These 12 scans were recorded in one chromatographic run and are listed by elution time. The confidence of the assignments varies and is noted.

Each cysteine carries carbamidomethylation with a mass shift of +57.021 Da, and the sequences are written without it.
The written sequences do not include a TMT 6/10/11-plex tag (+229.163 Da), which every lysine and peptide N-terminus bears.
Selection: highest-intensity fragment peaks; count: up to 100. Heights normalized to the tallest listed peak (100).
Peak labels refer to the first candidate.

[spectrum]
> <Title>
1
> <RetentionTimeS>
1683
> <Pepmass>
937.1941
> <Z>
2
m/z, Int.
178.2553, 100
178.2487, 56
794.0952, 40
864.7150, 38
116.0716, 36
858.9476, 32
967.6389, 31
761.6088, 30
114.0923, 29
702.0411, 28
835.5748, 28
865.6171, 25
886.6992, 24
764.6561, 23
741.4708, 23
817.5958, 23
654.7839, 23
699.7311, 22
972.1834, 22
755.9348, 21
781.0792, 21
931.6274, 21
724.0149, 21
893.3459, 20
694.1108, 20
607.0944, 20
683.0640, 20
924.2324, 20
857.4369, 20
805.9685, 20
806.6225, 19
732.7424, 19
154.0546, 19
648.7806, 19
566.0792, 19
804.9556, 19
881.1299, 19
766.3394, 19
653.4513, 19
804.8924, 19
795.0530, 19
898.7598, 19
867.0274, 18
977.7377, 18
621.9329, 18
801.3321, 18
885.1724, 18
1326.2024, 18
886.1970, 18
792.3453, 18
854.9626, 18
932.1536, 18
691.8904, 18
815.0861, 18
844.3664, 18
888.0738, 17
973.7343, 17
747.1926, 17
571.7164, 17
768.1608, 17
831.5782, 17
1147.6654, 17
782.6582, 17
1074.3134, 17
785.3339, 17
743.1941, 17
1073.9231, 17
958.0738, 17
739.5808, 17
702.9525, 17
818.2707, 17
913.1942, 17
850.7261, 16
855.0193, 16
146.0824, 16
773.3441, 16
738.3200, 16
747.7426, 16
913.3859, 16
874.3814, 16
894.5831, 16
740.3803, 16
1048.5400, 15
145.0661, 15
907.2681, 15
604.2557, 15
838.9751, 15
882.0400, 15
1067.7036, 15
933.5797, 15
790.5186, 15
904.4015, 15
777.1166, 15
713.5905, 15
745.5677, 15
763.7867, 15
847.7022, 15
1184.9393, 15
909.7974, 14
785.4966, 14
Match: not identified
Neutral mass: 1872.374 Da

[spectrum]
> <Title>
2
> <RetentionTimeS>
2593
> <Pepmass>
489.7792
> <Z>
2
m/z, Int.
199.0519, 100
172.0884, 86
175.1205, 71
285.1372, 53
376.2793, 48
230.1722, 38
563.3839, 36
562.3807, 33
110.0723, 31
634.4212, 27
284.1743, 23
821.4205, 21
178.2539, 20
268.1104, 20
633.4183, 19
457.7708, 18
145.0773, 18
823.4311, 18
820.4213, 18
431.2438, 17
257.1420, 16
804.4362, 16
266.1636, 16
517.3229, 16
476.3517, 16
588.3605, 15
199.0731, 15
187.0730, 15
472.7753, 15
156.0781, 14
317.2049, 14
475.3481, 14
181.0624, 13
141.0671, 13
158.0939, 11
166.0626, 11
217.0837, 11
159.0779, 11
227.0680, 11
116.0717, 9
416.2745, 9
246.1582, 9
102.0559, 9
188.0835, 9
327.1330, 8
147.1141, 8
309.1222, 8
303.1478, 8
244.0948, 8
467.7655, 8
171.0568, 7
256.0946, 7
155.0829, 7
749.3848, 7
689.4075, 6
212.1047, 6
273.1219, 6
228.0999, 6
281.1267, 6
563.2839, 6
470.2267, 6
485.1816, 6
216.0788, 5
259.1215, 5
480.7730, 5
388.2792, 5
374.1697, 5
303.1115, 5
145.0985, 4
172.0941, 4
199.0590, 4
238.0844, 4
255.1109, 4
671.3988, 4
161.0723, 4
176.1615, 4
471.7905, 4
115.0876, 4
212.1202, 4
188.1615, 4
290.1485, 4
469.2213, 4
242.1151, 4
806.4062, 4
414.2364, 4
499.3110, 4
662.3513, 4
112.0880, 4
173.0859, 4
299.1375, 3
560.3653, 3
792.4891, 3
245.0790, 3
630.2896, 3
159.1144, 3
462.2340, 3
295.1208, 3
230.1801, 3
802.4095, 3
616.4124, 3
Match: no reliable match
Neutral mass: 977.544 Da

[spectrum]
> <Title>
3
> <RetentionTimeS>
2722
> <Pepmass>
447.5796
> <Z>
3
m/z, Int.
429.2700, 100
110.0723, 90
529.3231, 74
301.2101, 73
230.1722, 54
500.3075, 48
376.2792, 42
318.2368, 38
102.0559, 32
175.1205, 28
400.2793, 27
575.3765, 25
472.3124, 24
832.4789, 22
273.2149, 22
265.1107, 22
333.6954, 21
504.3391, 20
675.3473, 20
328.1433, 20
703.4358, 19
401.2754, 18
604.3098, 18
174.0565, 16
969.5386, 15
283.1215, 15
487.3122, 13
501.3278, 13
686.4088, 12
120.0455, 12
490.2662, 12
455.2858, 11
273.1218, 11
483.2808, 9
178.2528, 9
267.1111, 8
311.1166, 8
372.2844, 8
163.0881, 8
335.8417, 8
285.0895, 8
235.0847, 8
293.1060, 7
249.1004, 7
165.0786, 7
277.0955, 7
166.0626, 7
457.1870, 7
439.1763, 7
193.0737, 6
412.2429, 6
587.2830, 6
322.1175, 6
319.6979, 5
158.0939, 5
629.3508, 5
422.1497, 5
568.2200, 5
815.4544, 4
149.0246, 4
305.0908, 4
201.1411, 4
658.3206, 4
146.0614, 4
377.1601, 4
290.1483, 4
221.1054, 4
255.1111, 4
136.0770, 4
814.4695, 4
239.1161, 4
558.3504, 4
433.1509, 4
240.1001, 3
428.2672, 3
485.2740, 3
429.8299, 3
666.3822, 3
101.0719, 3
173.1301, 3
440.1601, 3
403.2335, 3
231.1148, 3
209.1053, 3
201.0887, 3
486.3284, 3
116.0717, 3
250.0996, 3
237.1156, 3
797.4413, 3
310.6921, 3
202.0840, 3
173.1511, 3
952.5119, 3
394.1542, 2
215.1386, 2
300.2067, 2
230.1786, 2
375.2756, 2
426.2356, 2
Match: no reliable match
Neutral mass: 1339.717 Da

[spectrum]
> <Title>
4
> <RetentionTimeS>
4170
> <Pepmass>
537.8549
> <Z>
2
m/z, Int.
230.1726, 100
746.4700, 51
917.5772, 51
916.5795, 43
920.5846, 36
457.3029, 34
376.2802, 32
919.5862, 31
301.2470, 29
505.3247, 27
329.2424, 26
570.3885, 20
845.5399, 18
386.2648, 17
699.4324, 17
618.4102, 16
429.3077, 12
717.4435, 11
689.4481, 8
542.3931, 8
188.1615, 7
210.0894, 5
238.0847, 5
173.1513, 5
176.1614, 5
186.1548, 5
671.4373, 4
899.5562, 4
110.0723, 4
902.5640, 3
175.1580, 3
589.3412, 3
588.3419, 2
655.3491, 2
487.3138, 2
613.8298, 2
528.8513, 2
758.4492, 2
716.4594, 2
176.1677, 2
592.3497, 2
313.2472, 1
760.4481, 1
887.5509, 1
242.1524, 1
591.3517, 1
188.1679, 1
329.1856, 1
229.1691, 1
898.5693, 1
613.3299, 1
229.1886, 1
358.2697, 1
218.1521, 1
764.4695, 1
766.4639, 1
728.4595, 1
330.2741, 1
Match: no reliable match
Neutral mass: 1073.695 Da

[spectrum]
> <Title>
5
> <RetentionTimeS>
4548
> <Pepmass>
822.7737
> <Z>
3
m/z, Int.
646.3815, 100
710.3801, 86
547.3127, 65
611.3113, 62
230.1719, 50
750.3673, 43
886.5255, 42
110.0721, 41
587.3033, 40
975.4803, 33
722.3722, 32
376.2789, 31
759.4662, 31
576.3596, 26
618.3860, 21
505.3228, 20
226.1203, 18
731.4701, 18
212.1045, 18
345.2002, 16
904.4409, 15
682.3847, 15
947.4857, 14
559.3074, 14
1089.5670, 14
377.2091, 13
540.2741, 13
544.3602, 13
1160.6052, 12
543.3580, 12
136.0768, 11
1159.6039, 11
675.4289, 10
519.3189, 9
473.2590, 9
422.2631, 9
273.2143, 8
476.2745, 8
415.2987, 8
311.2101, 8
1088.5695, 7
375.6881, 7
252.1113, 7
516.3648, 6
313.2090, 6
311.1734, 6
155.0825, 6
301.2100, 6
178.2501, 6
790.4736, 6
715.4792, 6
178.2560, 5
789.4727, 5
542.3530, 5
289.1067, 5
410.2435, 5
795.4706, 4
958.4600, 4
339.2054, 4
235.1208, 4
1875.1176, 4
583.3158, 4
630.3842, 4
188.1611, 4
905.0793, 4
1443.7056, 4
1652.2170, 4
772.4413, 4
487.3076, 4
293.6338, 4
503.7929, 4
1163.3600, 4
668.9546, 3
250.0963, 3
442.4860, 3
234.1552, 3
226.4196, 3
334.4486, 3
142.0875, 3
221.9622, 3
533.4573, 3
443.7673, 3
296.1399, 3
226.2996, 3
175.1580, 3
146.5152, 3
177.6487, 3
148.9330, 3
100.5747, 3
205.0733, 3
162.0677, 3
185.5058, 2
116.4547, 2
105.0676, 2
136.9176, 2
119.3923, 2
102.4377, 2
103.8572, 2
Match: not identified
Neutral mass: 2465.299 Da

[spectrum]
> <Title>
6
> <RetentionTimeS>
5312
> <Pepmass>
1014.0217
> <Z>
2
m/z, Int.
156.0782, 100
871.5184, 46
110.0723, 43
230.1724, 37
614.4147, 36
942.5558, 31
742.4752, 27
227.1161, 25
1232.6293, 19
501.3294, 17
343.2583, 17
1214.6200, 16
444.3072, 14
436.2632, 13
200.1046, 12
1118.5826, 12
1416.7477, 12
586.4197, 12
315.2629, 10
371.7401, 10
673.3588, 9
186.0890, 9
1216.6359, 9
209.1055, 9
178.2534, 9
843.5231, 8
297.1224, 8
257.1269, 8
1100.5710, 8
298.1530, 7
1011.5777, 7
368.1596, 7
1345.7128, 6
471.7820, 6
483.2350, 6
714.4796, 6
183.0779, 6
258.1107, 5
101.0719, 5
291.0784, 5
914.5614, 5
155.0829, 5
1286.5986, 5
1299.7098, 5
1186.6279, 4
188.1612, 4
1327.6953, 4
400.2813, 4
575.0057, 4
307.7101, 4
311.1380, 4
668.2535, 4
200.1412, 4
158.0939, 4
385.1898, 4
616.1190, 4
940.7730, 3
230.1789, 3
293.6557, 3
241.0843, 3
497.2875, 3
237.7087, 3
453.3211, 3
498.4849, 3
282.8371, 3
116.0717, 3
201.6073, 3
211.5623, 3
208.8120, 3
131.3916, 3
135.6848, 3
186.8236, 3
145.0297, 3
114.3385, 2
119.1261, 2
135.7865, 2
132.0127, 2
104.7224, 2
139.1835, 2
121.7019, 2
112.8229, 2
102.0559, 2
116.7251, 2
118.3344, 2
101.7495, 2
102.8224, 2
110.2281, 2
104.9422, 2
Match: unknown
Neutral mass: 2026.029 Da

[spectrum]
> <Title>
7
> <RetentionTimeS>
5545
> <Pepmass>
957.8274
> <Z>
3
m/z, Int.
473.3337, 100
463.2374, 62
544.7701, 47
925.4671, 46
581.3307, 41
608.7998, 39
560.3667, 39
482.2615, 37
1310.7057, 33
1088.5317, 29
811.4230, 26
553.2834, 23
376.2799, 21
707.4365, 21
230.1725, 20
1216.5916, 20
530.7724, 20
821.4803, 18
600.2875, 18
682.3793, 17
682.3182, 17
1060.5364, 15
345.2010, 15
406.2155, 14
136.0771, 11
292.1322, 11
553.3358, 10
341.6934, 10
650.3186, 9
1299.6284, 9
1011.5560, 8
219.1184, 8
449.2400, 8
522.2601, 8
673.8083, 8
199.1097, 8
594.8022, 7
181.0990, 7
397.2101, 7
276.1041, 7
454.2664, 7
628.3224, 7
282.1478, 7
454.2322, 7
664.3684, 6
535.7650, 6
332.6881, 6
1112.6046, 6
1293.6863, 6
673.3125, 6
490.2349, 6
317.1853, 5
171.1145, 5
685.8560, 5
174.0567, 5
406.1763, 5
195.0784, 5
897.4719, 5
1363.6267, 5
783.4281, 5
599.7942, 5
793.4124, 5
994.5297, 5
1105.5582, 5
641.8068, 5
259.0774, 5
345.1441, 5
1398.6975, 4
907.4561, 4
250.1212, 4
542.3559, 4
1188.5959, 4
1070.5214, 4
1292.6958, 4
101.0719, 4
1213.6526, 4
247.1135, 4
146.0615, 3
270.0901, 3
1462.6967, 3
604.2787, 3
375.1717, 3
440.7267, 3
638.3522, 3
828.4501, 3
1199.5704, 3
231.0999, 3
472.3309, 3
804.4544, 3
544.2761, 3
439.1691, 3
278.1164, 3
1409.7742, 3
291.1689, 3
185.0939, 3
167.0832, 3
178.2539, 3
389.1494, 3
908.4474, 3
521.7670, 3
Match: unidentified
Neutral mass: 2870.460 Da

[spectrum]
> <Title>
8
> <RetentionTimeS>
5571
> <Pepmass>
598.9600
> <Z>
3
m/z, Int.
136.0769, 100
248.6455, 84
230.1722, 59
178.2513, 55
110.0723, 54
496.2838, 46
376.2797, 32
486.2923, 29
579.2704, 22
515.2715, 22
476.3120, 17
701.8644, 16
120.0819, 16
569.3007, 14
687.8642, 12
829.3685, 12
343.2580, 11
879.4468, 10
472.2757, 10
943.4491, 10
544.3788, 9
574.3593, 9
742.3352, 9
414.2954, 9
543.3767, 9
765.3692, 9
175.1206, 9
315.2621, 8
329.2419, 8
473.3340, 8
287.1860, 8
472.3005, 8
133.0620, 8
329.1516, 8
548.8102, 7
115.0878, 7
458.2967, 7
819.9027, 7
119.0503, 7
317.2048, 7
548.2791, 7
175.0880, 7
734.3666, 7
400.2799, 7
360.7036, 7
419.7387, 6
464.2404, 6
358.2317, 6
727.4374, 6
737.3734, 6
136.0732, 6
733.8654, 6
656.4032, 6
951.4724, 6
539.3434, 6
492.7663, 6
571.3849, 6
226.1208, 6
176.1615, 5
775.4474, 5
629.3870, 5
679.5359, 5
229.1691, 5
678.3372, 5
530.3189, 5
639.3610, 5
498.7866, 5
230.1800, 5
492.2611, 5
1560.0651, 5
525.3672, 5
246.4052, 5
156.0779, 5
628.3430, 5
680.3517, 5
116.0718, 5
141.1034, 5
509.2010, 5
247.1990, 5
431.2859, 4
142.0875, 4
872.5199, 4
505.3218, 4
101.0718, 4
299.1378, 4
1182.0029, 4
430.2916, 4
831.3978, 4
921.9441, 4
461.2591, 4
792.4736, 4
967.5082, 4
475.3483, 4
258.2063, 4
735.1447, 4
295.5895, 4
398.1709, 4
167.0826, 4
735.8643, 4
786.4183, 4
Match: unidentified
Neutral mass: 1793.858 Da

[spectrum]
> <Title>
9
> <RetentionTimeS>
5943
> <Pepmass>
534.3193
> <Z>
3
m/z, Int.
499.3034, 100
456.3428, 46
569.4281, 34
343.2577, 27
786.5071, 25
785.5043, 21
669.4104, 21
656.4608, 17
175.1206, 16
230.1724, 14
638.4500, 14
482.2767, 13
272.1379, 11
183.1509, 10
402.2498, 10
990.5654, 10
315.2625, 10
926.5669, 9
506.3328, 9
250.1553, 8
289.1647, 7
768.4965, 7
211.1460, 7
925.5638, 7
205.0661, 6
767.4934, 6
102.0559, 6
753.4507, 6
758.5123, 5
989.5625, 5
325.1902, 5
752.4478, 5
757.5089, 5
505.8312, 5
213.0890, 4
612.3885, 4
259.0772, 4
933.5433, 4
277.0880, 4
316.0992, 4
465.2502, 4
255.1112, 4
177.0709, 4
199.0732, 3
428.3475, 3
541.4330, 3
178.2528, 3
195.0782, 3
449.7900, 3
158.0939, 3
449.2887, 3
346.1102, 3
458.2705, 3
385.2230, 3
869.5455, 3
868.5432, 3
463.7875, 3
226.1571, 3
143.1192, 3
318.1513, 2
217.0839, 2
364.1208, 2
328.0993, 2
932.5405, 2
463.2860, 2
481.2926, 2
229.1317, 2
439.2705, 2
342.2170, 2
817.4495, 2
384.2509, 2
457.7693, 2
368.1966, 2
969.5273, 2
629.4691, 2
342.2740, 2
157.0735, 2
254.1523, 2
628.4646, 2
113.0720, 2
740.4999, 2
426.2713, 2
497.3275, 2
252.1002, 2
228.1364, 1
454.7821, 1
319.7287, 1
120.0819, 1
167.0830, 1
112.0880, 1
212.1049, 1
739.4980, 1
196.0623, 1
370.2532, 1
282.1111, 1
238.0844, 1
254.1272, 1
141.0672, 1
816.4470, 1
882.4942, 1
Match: unassigned
Neutral mass: 1599.936 Da

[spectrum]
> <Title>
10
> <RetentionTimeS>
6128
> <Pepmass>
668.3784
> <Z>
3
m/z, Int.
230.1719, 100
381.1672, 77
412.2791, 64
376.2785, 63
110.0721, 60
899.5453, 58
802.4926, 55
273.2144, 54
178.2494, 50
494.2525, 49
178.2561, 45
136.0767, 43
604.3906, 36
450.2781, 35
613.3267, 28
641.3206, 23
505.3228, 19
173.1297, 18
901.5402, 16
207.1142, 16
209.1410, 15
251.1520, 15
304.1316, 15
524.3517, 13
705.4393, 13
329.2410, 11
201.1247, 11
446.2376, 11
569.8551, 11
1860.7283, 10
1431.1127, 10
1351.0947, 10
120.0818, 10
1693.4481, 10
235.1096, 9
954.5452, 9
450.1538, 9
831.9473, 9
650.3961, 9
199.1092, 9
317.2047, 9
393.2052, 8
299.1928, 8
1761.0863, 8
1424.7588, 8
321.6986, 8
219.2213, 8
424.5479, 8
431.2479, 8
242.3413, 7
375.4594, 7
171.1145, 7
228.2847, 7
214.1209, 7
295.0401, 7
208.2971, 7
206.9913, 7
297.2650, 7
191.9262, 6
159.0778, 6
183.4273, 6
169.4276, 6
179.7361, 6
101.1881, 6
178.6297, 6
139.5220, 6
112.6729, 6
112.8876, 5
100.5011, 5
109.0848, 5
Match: unidentified
Neutral mass: 2002.113 Da

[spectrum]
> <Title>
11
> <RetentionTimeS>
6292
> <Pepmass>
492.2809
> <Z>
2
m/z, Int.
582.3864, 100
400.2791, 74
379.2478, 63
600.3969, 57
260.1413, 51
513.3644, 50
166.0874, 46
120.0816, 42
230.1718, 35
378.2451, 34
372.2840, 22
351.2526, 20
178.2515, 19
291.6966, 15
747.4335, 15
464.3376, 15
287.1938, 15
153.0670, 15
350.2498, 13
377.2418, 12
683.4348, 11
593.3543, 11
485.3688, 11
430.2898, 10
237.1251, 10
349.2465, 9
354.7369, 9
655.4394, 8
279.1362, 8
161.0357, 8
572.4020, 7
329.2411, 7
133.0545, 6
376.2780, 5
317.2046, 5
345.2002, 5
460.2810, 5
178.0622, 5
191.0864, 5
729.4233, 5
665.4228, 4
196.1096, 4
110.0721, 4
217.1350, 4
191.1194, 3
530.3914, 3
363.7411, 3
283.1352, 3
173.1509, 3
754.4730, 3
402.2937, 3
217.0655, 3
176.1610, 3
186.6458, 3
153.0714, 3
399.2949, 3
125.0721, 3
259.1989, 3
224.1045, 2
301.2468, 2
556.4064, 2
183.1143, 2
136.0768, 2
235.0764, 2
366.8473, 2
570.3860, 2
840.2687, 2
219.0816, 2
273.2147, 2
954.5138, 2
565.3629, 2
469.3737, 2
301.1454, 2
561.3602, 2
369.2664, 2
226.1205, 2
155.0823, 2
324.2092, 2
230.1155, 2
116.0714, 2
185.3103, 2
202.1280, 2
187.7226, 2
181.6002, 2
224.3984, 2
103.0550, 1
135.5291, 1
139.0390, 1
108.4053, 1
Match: no peptide assigned
Neutral mass: 982.547 Da

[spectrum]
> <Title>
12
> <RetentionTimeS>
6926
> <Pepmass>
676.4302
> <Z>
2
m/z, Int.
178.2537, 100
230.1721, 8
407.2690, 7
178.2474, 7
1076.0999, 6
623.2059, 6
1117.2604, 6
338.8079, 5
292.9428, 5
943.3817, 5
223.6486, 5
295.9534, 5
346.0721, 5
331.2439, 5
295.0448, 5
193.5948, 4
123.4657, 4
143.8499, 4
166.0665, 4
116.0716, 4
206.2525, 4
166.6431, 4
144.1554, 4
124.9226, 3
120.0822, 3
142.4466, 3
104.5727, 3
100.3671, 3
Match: none found
Neutral mass: 1350.846 Da

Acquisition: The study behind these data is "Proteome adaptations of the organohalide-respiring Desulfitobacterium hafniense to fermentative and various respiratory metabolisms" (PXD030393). Species: Desulfitobacterium hafniense DCB-2. Conditions of this sample: strain: DCB-2; material: cells; extract: OFF-Gel peptide fraction; fraction: 05. Digestion was done with trypsin. The measurements used Orbitrap Fusion Lumos as the mass spectrometer and HCD for fragmentation.